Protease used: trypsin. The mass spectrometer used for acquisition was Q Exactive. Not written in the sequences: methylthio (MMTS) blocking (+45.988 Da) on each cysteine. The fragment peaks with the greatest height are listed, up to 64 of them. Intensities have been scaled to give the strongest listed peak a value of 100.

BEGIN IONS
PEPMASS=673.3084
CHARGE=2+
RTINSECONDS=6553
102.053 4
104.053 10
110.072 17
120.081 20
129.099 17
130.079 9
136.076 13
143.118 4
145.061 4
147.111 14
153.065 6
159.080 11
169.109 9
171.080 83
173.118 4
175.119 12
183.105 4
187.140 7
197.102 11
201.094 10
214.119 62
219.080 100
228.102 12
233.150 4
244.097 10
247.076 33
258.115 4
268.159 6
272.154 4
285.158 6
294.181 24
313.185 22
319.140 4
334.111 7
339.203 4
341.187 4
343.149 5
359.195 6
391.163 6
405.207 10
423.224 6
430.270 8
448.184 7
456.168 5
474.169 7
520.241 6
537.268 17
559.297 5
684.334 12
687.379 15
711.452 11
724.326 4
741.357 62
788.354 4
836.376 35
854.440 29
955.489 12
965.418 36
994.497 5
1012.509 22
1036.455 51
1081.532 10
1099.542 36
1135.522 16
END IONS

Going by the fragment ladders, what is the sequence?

The precursor ion at m/z 673.3084 carries charge 2+, so its neutral mass is 1344.602 Da.

Starting from water plus a proton (19.018), the y series reads from the C-terminus:
y1 147.111: +128.093 = K
y2 294.181: +147.070 = F
y3 423.224: +129.043 = E
y4 537.268: +114.044 = N
y5 684.334: +147.066 = F
y6 741.357: +57.023 = G
y7 854.440: +113.083 = L/I
y8 955.489: +101.049 = T
y9 1012.509: +57.020 = G
y10 1099.542: +87.033 = S
Final y -> MH+: 246.07 = a gap consistent with C(+45.99) + P, or D + M

The steps fix <gap 246.07>SGTLGFNEFK, where a mass stands for residues that they leave open. I and L are not distinguished.

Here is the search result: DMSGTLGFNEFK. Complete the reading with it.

246.07 = DM (calculated 246.067)
Total: 1344.602 Da calculated, 1344.602 Da from the precursor.

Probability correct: 0.99
Identified fragments: 104.05 immonium M | 120.08 immonium F | 145.06 internal-SG | 147.11 y1 | 219.08 a2 | 247.08 b2 | 294.18 y2 | 319.14 internal-GFN | 359.20 internal-SGTL | 391.16 internal-FNE | 423.22 y3 | 448.18 internal-GFNE | 474.17 b5-H2O | 520.24 y4-NH3 | 537.27 y4 | 684.33 y5 | 724.33 y6-NH3 | 741.36 y6 | 854.44 y7 | 955.49 y8 | 994.50 y9-H2O | 1012.51 y9 | 1081.53 y10-H2O | 1099.54 y10